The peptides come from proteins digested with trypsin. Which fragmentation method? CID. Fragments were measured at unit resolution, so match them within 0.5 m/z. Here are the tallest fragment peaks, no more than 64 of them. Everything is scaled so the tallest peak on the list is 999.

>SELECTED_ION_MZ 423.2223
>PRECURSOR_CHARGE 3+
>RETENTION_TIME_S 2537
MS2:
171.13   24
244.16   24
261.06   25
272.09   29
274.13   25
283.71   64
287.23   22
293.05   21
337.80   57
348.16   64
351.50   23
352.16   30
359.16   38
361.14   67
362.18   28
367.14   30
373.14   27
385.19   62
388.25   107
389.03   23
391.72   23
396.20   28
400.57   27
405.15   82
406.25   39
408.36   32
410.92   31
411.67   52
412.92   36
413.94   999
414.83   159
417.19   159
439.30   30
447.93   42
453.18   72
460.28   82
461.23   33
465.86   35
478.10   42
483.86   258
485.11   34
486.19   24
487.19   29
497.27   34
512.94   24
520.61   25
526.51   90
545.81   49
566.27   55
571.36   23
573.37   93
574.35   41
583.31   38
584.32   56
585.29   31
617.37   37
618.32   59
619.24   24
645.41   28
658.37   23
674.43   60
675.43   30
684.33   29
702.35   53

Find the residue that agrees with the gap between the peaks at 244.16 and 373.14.
The separation is 128.98, consistent with glutamate (E) at residue mass 129.04.

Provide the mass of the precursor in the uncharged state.
1266.645 Da [(m/z − 1.00728) × 3].

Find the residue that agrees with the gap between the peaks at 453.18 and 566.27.
The residue mass of leucine or isoleucine (L/I) is 113.08, which matches the gap of 113.09.

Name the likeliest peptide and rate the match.
HTDVLESLEPK
How sure: near certain

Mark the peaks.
[(244.16, "y2"), (373.14, "y3"), (573.37, "y5"), (702.35, "y6"), (453.18, "b4"), (566.27, "b5"), (417.19, "precursor-H2O^3"), (574.35, "y5+i")]

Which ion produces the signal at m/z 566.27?
Ion: b5. m/z: 566.27. Corresponds to the first 5 residues (HTDVL), charge 1+.